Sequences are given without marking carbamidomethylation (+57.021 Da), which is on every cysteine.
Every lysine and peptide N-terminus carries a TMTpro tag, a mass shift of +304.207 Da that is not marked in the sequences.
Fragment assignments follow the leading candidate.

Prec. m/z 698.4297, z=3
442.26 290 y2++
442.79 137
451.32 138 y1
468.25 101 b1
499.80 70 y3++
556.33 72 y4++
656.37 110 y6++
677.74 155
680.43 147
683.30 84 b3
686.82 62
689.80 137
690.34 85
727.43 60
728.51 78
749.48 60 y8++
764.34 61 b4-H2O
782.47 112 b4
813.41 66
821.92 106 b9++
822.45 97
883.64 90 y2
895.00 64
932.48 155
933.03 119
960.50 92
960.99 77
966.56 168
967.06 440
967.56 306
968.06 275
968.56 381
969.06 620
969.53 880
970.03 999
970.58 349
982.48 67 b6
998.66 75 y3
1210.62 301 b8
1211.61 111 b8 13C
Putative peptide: YQSVSLLDKK
Match confidence: 0.99
PTMs: only the fixed ones; Molecular formula: C77[13C]21H164N16[15N]6O26; Mass error: -2.0 ppm; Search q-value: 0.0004; Precursor neutral mass: 2092.267 Da; Residues whose order the peaks leave open: S5-L6

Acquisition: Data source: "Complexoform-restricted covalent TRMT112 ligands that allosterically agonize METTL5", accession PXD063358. The origin of the sample is Homo sapiens. Conditions of this sample: strain: Ramos; material: cells; extract: streptavidin enrichment of probe-labelled proteins (protein-directed ABPP); method: TMT multiplex, MS3, Orbitrap; multiplexed conditions: DMSO or competitors FWG-1A, FWG-1B, FWG-2A, FWG-2B (50 µM, 3 h) followed by alkyne probes FWG-3A, FWG-3B, FWG-4A, FWG-4B (10 µM, 1 h); fraction: 10. Protease used: trypsin. Acquired with CID fragmentation. Low-resolution MS/MS; allow 0.5 m/z on fragment masses.